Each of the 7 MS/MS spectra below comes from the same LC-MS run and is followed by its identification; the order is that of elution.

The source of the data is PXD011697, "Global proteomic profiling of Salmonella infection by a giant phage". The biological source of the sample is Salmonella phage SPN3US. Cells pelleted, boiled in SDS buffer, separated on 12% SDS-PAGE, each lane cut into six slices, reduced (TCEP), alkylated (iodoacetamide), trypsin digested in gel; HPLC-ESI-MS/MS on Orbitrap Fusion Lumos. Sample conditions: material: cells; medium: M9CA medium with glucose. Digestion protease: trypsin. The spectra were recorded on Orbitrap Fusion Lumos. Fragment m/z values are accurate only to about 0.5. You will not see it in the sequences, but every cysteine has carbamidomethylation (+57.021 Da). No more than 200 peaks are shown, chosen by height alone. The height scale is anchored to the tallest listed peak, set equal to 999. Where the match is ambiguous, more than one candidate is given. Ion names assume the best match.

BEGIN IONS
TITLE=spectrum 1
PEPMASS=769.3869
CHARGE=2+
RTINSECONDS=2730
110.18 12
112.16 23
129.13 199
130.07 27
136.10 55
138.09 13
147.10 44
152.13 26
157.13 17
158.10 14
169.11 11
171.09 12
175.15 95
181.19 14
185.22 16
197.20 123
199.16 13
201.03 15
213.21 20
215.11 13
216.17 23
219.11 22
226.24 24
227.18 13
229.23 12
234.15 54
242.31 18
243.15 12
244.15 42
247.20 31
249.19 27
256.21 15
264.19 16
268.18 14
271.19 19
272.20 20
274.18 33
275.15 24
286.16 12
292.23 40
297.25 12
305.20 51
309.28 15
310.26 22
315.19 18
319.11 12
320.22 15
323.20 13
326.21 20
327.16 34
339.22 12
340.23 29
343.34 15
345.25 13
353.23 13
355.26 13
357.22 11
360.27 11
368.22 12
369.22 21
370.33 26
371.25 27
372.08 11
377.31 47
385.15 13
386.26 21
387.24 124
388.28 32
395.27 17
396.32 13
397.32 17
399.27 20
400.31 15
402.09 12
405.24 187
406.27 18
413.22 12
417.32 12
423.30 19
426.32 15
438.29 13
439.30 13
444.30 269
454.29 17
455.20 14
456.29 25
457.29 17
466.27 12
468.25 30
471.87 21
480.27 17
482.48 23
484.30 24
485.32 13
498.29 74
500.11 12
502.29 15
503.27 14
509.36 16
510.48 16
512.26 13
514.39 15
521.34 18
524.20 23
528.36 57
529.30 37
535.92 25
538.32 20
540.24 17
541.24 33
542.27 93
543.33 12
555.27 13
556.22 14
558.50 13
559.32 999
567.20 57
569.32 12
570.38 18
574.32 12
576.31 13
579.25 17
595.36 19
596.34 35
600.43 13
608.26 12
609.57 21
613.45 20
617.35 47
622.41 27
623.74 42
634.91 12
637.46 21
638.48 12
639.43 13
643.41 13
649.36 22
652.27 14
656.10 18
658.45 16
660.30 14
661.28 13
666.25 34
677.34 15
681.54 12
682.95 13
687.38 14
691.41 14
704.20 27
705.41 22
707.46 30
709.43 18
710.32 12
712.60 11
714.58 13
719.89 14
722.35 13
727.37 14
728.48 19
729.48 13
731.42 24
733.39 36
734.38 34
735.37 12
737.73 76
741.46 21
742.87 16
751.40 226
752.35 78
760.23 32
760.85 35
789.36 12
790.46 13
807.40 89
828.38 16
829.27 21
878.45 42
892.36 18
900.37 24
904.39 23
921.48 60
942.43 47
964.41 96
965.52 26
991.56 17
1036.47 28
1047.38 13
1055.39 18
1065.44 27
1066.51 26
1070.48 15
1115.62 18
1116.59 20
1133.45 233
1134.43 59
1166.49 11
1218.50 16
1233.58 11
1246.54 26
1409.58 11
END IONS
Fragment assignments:
y1 +K 147.10
y2 +S 234.15
y3 +A 305.20
y4 +Y 468.25
y5 +Q 596.34
y7 +PN 807.40
y8 +N 921.48
y9 +D 1036.47
y10 +P 1133.45
y11 +L 1246.54
b2 +KY 292.23
b3 +L 405.24
b5 +PD 617.35
b6 +N 731.42
b8 +PN 942.43
y1-18 129.13
y2-18 216.17
y8-17 904.39
b2-18 274.18
b3-18 387.24
b4-18 484.30
a3 377.31
imm. Y 136.10
b3 M+1 406.27
y10 M+1 1134.43
Best candidate: KYLPDNPNQYASK (secure)
PTMs: none

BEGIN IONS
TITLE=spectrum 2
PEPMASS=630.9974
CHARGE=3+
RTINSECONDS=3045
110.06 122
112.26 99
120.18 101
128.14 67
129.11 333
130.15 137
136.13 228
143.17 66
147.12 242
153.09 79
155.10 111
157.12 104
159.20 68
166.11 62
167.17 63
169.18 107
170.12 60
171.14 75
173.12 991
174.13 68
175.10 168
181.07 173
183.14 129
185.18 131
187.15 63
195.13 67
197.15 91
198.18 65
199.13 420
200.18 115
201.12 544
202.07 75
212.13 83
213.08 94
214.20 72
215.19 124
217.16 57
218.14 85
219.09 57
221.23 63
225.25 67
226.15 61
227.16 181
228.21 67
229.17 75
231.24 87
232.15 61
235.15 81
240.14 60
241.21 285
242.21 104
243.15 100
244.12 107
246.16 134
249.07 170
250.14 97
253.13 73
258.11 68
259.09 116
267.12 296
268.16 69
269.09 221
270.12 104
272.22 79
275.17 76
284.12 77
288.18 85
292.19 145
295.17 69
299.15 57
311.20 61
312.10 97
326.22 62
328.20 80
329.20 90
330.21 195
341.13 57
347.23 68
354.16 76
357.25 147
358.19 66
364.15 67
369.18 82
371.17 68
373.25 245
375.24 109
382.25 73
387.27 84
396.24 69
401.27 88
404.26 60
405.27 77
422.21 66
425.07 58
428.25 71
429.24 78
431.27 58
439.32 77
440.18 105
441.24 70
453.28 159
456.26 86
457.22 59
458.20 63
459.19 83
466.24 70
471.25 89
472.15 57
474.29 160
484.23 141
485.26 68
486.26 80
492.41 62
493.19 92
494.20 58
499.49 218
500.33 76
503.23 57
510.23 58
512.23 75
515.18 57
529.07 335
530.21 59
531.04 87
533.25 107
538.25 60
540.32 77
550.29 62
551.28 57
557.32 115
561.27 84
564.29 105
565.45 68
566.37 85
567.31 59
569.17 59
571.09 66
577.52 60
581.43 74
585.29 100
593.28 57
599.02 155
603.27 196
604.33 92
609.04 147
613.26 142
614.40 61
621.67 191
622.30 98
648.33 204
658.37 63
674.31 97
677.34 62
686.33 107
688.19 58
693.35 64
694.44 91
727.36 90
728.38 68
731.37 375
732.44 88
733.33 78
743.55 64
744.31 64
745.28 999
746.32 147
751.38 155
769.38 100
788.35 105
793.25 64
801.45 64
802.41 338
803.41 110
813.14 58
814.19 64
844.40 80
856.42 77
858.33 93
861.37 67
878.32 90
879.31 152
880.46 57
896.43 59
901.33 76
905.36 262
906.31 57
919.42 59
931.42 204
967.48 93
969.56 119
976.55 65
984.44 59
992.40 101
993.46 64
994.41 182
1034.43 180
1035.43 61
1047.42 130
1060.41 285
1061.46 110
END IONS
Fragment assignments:
y1 +R 175.10
y5 561.27
y6 +S 648.33
y7 +P 745.28
y8 +V 844.40
b2 +IG 171.14
b4 +GA 299.15
b7 +GGA 484.23
b10 +PLG 751.38
b12 +PG 905.36
b12^2 453.28
b13 +A 976.55
b14 +A 1047.42
b16^2 +VP 622.30
b20^2 802.41
b18^2 or b9 694.44
y7 M+1 746.32
b12 M+1 906.31
Best candidate: IGGAGGAPLGPGAAVPSGTNNR (probable)
PTMs: none
From protein: Receptor-recognising protein Gp38 domain-containing protein (SPN3US_0155, G5DEP8)
Species: Salmonella phage

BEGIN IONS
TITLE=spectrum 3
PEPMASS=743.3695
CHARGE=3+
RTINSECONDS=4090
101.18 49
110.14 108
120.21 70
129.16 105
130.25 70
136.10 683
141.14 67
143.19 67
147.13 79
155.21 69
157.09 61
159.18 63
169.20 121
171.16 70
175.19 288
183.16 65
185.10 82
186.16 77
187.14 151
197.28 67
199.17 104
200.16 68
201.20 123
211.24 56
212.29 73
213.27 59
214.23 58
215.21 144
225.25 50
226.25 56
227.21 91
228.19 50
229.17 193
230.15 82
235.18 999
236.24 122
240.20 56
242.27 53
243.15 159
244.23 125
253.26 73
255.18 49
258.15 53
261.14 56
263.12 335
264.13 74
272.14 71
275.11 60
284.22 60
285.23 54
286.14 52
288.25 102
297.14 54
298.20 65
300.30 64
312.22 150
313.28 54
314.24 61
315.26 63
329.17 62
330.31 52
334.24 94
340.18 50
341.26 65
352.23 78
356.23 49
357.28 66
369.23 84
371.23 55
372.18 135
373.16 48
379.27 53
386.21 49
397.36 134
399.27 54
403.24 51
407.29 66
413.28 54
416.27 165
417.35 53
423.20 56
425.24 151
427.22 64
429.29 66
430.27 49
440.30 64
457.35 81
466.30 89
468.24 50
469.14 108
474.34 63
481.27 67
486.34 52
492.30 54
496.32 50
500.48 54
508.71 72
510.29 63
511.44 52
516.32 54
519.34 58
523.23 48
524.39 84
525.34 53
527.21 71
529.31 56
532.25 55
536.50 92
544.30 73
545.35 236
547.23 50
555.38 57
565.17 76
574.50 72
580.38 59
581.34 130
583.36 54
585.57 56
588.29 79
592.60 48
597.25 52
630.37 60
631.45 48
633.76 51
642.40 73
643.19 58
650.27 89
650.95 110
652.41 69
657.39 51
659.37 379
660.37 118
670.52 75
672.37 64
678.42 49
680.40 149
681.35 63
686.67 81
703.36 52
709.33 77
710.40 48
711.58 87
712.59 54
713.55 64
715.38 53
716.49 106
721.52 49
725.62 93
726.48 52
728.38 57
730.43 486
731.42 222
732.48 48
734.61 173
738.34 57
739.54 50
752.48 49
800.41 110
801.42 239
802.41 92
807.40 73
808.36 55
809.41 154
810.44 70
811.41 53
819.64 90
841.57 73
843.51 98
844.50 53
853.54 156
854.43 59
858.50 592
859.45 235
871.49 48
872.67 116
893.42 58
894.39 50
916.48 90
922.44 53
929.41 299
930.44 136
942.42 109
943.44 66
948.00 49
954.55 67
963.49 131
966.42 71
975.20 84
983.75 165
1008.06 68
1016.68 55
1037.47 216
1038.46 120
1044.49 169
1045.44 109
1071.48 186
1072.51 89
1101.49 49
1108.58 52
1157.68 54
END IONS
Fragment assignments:
y1 +R 175.19
y2 +I 288.25
y3 +Q 416.27
y4 +E 545.35
y5 +N 659.37
y6 +A 730.43
y7 +A 801.42
y8 +G 858.50
y9 +A 929.41
y10 +D 1044.49
y11 +L 1157.68
y15^2 819.64
y19^2 983.75
b2 +YV 263.12
b3 +A 334.24
b5 +SA 492.30
b7 +VH 728.38
b8 +D 843.51
b9 +V 942.42
b10 +E 1071.48
b10^2 536.50
a2 235.18
b12^2 or y19-18^3 650.27
imm. H 110.14
imm. Y 136.10
y3 M+1 417.35
y5 M+1 660.37
y6 M+1 731.42
y7 M+1 802.41
b8 M+1 844.50
y8 M+1 859.45
y9 M+1 930.44
b9 M+1 943.44
y10 M+1 1045.44
b10 M+1 1072.51
Best candidate: YVASAVHDVELDAGAANEQIR (secure)
PTMs: none
From protein: Uncharacterized protein (SPN3US_0169, G5DER2)
Species: Salmonella phage

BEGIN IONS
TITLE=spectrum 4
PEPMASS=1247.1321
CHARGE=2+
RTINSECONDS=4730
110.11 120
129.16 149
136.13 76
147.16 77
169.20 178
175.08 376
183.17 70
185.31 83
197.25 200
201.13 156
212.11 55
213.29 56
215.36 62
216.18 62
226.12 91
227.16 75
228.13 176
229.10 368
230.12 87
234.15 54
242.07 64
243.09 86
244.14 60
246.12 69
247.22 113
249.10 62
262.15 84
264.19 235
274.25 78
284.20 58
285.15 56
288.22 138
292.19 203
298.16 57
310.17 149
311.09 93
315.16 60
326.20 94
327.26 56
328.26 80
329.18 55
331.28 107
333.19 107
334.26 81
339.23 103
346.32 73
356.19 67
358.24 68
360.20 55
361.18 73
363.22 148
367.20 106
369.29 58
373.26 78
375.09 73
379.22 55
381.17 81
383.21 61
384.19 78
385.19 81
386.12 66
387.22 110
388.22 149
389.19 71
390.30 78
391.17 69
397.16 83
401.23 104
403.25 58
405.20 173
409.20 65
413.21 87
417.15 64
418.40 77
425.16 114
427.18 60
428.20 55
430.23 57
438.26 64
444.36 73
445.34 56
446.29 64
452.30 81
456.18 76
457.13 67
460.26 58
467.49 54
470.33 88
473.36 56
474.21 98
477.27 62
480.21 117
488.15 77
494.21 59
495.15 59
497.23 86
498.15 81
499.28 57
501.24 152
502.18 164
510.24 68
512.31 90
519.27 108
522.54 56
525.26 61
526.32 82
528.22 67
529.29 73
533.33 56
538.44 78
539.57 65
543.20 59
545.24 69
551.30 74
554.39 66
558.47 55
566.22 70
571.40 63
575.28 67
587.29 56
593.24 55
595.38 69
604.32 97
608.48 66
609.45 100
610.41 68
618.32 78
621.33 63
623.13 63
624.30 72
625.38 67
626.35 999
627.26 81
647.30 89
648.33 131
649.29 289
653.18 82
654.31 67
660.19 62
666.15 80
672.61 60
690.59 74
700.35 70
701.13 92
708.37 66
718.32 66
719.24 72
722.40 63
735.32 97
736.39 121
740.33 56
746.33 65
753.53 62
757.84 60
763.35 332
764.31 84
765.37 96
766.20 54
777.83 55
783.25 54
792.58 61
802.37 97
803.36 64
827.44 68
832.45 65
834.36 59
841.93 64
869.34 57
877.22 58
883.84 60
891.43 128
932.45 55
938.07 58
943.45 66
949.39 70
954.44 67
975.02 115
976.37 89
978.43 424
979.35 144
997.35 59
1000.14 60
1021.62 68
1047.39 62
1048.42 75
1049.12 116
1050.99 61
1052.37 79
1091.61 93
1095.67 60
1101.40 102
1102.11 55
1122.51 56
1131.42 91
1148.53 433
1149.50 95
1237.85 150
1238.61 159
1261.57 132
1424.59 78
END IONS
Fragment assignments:
y1 +R 175.08
y2 +I 288.22
y3 +I 401.23
y4 +Q 529.29
y5 +P 626.35
y6 +H 763.35
y7 +Q 891.43
y8 +S 978.43
y9 +L 1091.61
y10 +G 1148.53
y11 +L 1261.57
b2 +QY 292.19
b3 +L 405.20
b4 +N 519.27
b8 954.44
y4-17 512.31
b3-18 387.22
b3-17 388.22
b4-18 501.24
b4-17 502.18
b5-18 648.33
b5-17 649.29
b6-18 735.32
b6-17 736.39
b9-17 1052.37
a2 264.19
imm. H 110.11
imm. Y 136.13
y5 M+1 627.26
y6 M+1 764.31
y8 M+1 979.35
y10 M+1 1149.50
Best candidate: QYLNFSSNDYLGLSQHPQIIR (secure)
PTMs: none

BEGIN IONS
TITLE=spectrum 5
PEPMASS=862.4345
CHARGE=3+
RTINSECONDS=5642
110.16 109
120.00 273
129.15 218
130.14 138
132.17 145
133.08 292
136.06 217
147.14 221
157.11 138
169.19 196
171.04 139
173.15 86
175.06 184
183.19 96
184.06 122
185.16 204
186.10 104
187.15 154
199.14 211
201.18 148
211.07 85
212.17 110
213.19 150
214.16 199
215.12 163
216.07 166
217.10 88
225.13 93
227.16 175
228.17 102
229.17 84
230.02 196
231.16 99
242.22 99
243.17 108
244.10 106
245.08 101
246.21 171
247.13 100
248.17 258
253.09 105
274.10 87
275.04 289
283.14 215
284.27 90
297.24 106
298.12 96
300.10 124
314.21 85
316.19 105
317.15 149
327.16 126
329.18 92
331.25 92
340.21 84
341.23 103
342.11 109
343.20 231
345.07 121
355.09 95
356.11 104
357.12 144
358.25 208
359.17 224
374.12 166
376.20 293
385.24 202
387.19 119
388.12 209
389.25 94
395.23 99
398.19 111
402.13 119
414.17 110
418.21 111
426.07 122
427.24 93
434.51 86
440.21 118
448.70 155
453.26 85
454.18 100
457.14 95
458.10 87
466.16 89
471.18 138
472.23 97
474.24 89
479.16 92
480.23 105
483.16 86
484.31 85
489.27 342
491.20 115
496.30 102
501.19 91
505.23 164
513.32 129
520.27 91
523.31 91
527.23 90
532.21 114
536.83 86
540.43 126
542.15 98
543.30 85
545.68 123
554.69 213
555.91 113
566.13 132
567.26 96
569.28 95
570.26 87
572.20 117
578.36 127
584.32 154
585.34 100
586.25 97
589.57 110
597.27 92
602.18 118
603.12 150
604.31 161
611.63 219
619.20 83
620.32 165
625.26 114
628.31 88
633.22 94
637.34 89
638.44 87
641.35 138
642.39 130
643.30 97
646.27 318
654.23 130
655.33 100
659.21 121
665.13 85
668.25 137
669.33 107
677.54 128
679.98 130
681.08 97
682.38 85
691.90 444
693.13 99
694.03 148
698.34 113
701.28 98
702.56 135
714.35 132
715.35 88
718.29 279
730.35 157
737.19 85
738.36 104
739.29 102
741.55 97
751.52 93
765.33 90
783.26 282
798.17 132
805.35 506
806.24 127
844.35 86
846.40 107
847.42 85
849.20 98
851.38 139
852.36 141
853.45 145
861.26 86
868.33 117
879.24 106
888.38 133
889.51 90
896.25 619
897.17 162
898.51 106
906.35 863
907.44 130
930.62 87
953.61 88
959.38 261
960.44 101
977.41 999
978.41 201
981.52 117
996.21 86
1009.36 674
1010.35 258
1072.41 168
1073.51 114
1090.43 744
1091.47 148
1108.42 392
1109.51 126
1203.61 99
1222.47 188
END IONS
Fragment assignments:
y1 +K 147.14
y2 +T 248.17
y3 +Q 376.20
y4 +L 489.27
y5 +D 604.31
y6 +N 718.29
y7 +S 805.35
y8 +T 906.35
y9 +A 977.41
y10 +L 1090.43
y11 +L 1203.61
y12^2 +C 682.38
b2 +TN 216.07
b3 +E 345.07
b6 +SVH 668.25
b7 +D 783.26
b8 +I 896.25
b9 +I 1009.36
b10 +V 1108.42
b11 +N 1222.47
b12^2 +C 691.90
y7 M+1 806.24
b8 M+1 897.17
y8 M+1 907.44
y9 M+1 978.41
b9 M+1 1010.35
b10 M+1 1109.51
Best candidate: TNESVHDIIVNCLLATSNDLQTK (secure)
PTMs: only the fixed ones
From protein: Uncharacterized protein (SPN3US_0228, G5DEX1)
Species: Salmonella phage

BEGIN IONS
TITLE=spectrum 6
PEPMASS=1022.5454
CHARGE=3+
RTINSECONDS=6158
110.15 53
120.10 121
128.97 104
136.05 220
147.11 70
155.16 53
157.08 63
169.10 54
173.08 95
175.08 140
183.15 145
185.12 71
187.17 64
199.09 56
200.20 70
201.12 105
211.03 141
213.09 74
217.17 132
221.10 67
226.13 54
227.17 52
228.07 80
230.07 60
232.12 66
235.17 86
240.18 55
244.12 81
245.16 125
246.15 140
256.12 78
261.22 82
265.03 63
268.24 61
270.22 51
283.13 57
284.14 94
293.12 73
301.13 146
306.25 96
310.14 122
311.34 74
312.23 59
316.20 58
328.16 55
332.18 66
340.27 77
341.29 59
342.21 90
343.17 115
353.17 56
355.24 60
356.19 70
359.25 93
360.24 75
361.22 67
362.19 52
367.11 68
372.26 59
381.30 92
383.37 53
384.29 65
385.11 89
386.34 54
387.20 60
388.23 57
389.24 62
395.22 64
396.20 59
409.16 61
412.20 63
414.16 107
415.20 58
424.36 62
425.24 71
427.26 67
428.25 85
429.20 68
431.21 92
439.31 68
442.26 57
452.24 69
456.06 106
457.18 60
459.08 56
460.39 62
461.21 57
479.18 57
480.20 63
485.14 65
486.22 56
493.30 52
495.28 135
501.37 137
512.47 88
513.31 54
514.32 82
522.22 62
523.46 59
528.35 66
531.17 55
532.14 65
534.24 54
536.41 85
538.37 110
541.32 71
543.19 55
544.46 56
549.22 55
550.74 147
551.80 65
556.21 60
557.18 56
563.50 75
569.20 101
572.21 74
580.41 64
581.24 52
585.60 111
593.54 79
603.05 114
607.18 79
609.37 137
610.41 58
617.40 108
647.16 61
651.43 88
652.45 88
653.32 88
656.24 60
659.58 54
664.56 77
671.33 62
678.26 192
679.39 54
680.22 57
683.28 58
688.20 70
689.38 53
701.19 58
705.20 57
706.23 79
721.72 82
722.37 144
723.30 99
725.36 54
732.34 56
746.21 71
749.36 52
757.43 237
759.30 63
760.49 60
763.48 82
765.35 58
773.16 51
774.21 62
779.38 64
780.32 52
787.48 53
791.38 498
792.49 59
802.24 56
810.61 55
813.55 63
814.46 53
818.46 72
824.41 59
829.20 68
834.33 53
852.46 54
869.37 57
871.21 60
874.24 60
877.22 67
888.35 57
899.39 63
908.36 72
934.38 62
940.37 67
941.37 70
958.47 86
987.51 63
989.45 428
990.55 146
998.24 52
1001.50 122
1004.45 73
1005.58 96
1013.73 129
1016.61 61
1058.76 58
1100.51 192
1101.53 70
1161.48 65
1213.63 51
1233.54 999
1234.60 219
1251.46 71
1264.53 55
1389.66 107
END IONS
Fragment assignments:
y1 +R 175.08
y2 +A 246.15
y5 +FSE 609.37
y6 +I 722.37
y9 +PGI 989.45
y9^2 495.28
y11 +PF 1233.54
y11^2 617.40
y13 +GV 1389.66
b2 +LA 185.12
b4 +NQ 427.26
b6 +HN 678.26
b7 +I 791.38
b8 +P 888.35
b9 +L 1001.50
b9^2 501.37
b10 +V 1100.51
b10^2 550.74
b11 +I 1213.63
b14^2 +DNA 757.43
y2-18 228.07
imm. F 120.10
imm. Y 136.05
y5 M+1 610.41
b6 M+1 679.39
b7 M+1 792.49
y9 M+1 990.55
b10 M+1 1101.53
y11 M+1 1234.60
Best candidate: LANQHNIPLVIDNAYGVPFPGIIFSEAR (probable)
PTMs: none

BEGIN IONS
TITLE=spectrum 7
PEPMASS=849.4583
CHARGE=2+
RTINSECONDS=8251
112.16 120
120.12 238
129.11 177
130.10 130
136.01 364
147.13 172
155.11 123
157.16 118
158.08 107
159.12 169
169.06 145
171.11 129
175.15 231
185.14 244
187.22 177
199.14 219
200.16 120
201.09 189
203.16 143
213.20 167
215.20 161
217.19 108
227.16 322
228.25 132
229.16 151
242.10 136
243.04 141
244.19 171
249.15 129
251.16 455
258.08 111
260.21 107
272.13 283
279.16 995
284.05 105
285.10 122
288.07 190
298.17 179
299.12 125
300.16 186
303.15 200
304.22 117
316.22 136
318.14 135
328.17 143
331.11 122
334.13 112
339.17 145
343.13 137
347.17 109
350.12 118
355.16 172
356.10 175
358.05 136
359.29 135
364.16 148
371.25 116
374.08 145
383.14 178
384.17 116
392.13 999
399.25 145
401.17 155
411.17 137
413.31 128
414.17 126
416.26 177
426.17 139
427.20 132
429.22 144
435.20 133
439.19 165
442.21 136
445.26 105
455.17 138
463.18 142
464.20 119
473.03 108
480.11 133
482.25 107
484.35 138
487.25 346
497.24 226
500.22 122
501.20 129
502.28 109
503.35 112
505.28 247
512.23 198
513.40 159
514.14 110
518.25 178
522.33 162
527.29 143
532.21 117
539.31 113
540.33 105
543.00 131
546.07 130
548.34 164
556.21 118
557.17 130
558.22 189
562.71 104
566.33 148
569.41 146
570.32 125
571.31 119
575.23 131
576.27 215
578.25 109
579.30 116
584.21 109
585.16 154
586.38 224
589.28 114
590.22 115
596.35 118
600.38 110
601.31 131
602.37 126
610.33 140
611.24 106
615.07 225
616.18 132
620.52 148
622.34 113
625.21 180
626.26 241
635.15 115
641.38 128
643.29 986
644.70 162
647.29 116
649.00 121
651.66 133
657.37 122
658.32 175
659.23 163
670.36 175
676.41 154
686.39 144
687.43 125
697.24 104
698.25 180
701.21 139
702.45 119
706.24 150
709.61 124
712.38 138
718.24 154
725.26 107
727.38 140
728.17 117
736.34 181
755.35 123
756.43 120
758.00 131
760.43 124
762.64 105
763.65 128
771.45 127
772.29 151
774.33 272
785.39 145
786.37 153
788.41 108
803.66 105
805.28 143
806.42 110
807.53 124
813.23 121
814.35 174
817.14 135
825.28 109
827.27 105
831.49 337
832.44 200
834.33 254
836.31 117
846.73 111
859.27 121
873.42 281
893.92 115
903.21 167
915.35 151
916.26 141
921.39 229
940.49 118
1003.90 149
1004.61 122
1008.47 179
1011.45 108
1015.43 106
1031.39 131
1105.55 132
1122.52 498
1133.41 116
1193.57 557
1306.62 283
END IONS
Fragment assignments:
y1 +K 147.13
y3 +GV 303.15
y4 +L 416.26
y5 +A 487.25
y6 +V 586.38
y8 +FT 834.33
y9 +S 921.39
y10 +S 1008.47
y11 +N 1122.52
y12 +A 1193.57
y13 +L 1306.62
b2 +DY 279.16
b3 +I 392.13
b4 +L 505.28
b5 +A 576.27
b9 1011.45
b3-18 374.08
b5-18 558.22
a2 251.16
a3 364.16
imm. F 120.12
imm. Y 136.01
Best candidate: DYILANSSFTVALGVK (secure)
PTMs: none
From protein: Putative virion structural protein 21 (SPN3US_0203, G5DEU6)
Species: Salmonella phage